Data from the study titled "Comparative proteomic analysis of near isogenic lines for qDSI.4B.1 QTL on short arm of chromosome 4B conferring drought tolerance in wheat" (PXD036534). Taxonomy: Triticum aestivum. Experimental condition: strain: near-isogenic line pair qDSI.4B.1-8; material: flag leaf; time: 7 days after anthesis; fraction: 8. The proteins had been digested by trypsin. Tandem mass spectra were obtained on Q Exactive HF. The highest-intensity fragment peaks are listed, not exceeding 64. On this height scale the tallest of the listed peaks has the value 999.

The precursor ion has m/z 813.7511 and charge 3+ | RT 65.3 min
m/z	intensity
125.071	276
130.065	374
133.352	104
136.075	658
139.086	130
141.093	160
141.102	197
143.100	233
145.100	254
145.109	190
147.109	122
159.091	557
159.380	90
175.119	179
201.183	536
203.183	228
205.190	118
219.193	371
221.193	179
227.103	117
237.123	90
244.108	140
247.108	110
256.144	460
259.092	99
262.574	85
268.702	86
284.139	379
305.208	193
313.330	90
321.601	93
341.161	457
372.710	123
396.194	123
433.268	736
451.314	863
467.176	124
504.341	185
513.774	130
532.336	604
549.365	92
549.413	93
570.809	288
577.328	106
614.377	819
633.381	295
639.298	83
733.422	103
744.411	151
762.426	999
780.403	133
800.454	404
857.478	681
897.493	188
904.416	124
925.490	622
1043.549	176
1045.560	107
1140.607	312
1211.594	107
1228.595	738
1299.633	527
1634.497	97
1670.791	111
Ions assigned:
* 762.426 = b4
* 451.314 = y1
* 614.377 = y2
* 1228.595 = b8
* 433.268 = b1
* 857.478 = y4
* 136.075 = Y immonium
* 925.490 = b5
* 532.336 = b2
* 159.091 = W immonium
* 1299.633 = b9
* 256.144 = internal-PW-CO
* 341.161 = internal-PWG
* 800.454 = y3
* 284.139 = internal-PW
* 1140.607 = y6
* 633.381 = b3
* 570.809 = y6^2+
* 305.208 = cleaved tag
* 897.493 = a5
* 504.341 = a2
* 1043.549 = y5
* 744.411 = b4-H2O
* 244.108 = internal-WG
* 513.774 = y5-NH3^2+
* 467.176 = internal-YTSD
Leading candidate: (+304.21)-QVTEYTSDAPWGWYK(+304.21) (0.99)
Intensity explained: 66%; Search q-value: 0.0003; Order not shown by the fragments: T6-D8